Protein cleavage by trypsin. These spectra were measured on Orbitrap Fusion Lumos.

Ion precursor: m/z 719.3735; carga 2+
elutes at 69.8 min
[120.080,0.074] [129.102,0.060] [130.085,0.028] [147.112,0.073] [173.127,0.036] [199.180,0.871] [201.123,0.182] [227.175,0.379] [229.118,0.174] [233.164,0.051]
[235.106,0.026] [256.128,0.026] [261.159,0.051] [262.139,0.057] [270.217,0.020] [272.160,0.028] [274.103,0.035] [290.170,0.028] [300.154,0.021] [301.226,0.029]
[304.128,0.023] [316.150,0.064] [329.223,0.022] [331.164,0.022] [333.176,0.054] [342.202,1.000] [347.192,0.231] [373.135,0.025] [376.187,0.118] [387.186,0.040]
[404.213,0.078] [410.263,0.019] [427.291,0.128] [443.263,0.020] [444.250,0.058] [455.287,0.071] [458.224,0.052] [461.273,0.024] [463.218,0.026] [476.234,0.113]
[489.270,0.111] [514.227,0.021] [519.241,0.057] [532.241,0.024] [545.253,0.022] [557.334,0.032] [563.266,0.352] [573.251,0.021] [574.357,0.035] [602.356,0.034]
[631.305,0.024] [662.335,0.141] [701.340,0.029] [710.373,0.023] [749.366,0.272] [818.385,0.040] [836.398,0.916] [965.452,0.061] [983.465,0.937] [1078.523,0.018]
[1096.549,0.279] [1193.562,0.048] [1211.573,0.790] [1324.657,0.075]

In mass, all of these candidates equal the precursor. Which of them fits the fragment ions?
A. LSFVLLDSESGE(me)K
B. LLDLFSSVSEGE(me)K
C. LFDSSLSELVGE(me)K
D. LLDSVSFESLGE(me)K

B.

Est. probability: 90%
Identified fragments: b3+ at 342.202; y9+ at 983.465; y8+ at 836.398; a2+ at 199.180; y11+ at 1211.573; b2+ at 227.175; y5+ at 563.266; y10+ at 1096.549; y7+ at 749.366; y3+ at 347.192; internal LD-CO at 201.123; internal LD at 229.118; y6+ at 662.335; a4+ at 427.291; internal DLF at 376.187; y4+ at 476.234; internal LDLF at 489.270; y12+ at 1324.657; imm F at 120.080; y1+ at 147.112; b4+ at 455.287; internal VSE at 316.150; y9-H2O+ at 965.452; y1-H2O+ at 129.102; y4-H2O+ at 458.224; internal LF at 261.159; internal LF-CO at 233.164; y11-H2O+ at 1193.562; y8-H2O+ at 818.385; a5+ at 574.357; internal SEG at 274.103; b5+ at 602.356; y2+ at 290.170; y2-H2O+ at 272.160; y1-NH3+ at 130.085; internal DLFS at 463.218; internal FS at 235.106; parent-H2O++ at 710.373; y5-H2O+ at 545.253